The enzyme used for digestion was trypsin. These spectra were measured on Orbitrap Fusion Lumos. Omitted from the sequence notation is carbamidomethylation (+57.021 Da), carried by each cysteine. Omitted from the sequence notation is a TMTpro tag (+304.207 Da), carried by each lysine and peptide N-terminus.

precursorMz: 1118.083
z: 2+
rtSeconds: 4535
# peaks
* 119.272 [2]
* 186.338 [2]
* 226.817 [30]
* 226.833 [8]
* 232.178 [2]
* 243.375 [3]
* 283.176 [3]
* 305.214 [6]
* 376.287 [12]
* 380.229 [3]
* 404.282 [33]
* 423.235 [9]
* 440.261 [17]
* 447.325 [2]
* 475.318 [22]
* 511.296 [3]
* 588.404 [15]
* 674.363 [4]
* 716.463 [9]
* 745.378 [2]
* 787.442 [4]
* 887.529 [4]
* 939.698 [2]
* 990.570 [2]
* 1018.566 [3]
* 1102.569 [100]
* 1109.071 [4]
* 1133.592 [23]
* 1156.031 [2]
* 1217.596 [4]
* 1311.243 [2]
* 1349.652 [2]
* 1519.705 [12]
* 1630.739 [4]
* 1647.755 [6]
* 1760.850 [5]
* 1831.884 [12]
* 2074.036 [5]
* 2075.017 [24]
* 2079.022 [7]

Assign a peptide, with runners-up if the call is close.
VALQGNMDPSMLYAPPAR 0.99

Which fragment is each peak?
305.214,cleaved tag
376.287,a1
404.282,b1
423.235,y4-NH3
440.261,y4
447.325,a2
475.318,b2
511.296,y5
588.404,b3
674.363,y6
716.463,b4
787.442,y7
887.529,b6
990.570,a7
1018.566,b7
1102.569,y10
1109.071,parent-H2O++
1133.592,b8
1217.596,y11
1519.705,y14
1630.739,y15-NH3
1647.755,y15
1760.850,y16
1831.884,y17